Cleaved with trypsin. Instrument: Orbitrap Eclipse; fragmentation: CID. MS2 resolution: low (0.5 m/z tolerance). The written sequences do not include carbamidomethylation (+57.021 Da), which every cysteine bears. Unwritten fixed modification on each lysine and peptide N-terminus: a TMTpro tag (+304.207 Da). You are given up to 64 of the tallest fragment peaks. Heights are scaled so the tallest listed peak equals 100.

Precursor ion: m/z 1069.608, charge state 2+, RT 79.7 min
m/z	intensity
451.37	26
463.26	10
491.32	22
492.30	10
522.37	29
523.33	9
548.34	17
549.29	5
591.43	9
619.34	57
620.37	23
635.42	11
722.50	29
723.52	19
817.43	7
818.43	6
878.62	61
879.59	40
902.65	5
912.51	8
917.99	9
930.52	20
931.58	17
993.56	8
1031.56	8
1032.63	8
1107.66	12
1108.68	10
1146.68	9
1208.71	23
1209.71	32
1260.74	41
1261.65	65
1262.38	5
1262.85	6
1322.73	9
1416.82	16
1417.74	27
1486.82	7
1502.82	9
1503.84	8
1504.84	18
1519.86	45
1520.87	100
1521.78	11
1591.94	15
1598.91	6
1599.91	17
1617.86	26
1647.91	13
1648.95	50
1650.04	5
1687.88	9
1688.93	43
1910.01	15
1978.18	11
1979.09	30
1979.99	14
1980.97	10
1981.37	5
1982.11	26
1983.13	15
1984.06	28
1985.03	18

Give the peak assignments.
ion	m/z
y6	878.62
b3	619.34
y12	1519.86
b9	1260.74
y6+i	879.59
y4	722.50
y2	522.37
y1	451.37
b3+i	620.37
y9	1208.71
b1	491.32
b6	930.52
b13-NH3	1599.91
b2	548.34
b11	1416.82
y14	1647.91
y8	1107.66
y3	635.42
y8+i	1108.68
a1	463.26
b1+i	492.30
a3	591.43
b14	1687.88
y12-NH3	1502.82
y2+i	523.33
y7	993.56
b12	1503.84
b6-H2O	912.51
b7	1031.56
b5	817.43
b12-NH3	1486.82
b13-H2O	1598.91
a6	902.65
b2+i	549.29

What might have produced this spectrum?
- WGAPTITNDGVSIAK, 99%

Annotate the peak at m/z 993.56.
The signal at m/z 993.56 corresponds to y7, namely the last 7 residues (DGVSIAK), charge 1+.

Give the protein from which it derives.
Chaperonin GroEL (groL, A0ABY3WTB7), residues 43 to 57; it is shared, with other genes numbering 1.